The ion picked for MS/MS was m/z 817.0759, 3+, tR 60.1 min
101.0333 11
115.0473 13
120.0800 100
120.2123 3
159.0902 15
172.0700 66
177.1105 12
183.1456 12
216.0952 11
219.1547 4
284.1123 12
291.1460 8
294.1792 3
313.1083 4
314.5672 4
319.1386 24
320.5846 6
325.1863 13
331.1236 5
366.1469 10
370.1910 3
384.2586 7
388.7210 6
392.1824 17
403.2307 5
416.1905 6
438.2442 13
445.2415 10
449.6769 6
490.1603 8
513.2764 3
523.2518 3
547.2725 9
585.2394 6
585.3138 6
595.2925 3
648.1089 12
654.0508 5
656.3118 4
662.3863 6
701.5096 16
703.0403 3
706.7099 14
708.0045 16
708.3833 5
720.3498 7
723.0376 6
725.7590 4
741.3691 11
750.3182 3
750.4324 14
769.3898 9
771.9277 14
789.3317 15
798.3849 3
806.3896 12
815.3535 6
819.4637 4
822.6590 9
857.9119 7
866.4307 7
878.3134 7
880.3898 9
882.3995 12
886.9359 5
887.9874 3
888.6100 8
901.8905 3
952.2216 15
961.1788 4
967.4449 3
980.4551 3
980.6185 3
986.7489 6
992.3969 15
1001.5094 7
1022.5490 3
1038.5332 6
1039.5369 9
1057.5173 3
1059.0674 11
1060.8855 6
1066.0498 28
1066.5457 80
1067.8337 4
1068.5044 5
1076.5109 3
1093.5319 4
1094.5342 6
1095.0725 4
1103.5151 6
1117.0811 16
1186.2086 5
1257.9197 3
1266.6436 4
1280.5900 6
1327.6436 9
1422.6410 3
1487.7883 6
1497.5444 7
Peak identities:
* 120.08 = imm F
* 172.07 = b2
* 1066.05 = y17^2
* 319.14 = b3
* 392.18 = internal YLD
* 159.09 = imm W
* 325.19 = internal NPI
* 101.03 = b1
* 445.24 = internal PIAY
* 769.39 = y12^2
* 1327.64 = y10
* 547.27 = y8^2
* 291.15 = a3
* 416.19 = b4
* 1093.53 = y8
* 980.46 = y7
* 798.38 = b7
* 1057.52 = y17-NH3^2
* 294.18 = internal PPV
* 1076.51 = y8-NH3
Rank 1: (carb)-GAFPPVWNPIAYLDYNNLWR
Match confidence: 40%
Lower-ranked matches: none
Precursor neutral mass: 2448.206 Da

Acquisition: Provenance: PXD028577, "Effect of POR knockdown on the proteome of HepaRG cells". organism=Homo sapiens. Conditions of this sample: strain: HepaRG; material: differentiated HepaRG cells. Protease used: trypsin. Spectra were acquired on 6550 iFunnel Q-TOF LC/MS.